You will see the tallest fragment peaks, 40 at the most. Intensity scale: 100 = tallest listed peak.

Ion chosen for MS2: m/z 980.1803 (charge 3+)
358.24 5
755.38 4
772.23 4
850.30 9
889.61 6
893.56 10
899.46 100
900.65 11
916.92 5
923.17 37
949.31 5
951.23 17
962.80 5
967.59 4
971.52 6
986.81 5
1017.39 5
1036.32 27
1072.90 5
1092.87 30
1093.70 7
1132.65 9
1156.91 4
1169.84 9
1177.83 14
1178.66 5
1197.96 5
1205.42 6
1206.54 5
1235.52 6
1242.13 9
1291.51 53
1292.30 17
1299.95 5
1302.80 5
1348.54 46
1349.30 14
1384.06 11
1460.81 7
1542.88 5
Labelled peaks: 358.24 is y3, 971.52 is y10, 1542.88 is y15, 772.23 is y15++, 951.23 is y18++, 986.81 is y19++, 1036.32 is y20++, 1092.87 is y21++, 1177.83 is y23++, 1235.52 is y24++, 1299.95 is y25++, 899.46 is y26+++, 1384.06 is y27++, 923.17 is y27+++, 755.38 is b8, 967.59 is b10, 1156.91 is b23++, 1242.13 is b25++, 1291.51 is b26++, 850.30 is y16++ or b9-H2O, 1348.54 is y26++ or b27++
Leading candidate: TAAPEDGIIVATTRPETMLGDTAVAVNPK (prob. 99%)
PTMs: none; Elemental formula: C126H212N34O44S; Precursor mass error: +2.5 ppm; Bonds covered: 14 of 28; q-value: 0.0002

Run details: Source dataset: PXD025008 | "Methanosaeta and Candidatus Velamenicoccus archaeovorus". Conditions of this sample: run type: fraction series; organism: Methanosaeta and Candidatus Velamenicoccus archaeovorus (enrichment culture); material: cells; medium: methanogenic medium with limonene as carbon source; extract: 10 000 S pellet (10kS cells); fraction: gel slice 01. The digesting enzyme was trypsin. Which instrument and fragmentation? LTQ Orbitrap Velos and CID. Low-resolution MS/MS; allow 0.5 m/z on fragment masses.